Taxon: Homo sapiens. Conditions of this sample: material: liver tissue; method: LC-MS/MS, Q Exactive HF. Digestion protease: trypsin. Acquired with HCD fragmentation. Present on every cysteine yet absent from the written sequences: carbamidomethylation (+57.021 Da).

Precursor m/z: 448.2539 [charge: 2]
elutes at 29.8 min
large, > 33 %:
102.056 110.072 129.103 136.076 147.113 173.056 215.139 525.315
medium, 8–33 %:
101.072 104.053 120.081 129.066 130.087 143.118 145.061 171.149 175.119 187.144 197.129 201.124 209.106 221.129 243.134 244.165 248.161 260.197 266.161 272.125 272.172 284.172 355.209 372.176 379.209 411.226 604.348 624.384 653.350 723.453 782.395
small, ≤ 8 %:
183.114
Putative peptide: (+43.01)-EVVGIAHK (confidence 99%)
Formula: C39H66N12O12
Matched intensity: 58%
Protein: Phytanoyl-CoA dioxygenase, peroxisomal (PHYH, O14832)
Residues the ladder does not order: G4-I5
Fragment assignments:
imm. E 102.06
imm. H 110.07
y1-H2O+ 129.10
y1-NH3+ 130.09
a1+ 145.06
y1+ 147.11
b1+ 173.06
int(AH) 209.11
y2-H2O+ 266.16
b2+ 272.13
y2+ 284.17
y3+ 355.21
int(GIAH) 379.21
y5+ 525.32
y6+ 624.38
y7+ 723.45